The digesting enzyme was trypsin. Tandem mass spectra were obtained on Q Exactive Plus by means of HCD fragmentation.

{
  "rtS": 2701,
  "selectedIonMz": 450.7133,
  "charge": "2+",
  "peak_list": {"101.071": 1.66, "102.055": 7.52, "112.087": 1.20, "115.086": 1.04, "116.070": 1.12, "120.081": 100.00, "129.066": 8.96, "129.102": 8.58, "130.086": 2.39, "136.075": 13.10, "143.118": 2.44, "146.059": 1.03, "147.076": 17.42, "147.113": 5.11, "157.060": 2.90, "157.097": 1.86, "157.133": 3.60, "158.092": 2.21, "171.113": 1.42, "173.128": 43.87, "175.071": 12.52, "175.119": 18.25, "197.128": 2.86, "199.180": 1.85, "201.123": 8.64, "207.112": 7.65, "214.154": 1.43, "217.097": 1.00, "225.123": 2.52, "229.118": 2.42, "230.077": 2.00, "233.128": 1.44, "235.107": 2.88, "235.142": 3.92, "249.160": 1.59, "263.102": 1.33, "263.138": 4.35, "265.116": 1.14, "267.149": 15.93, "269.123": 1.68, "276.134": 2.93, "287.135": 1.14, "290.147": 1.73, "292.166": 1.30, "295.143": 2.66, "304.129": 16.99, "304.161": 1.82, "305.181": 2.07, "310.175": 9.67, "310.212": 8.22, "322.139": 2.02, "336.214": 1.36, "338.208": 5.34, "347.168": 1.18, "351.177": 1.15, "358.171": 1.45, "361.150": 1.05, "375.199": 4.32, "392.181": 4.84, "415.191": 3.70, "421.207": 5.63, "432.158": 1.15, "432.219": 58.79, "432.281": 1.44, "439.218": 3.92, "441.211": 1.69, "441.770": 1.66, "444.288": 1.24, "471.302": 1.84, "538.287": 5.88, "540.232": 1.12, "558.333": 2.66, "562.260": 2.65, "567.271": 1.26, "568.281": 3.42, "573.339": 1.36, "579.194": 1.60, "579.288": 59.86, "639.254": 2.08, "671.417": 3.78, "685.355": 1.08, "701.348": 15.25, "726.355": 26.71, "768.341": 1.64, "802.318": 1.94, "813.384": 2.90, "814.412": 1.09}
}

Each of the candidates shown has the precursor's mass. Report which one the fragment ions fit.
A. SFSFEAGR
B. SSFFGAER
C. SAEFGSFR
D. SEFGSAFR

Option B.

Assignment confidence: 0.99
Annotation:
- 120.081: imm. F
- 579.288: y5
- 432.219: y4
- 726.355: y6
- 175.119: y1
- 147.076: a2
- 304.129: b3-H2O
- 267.149: int. FF-CO
- 175.071: b2
- 129.066: int. GA
- 207.112: int. SF-CO
- 102.055: imm. E
- 375.199: y3
- 415.191: y4-NH3
- 276.134: int. FGA
- 157.060: b2-H2O
- 813.384: y7
- 235.107: int. SF
- 295.143: int. FF
- 562.260: y5-NH3
- 158.092: y1-NH3
- 322.139: b3
- 304.161: y2
- 290.147: y5 2+
- 101.071: int. GA-CO
- 358.171: y3-NH3
- 112.087: imm. R-NH3
- 287.135: y2-NH3
- 217.097: int. SF-H2O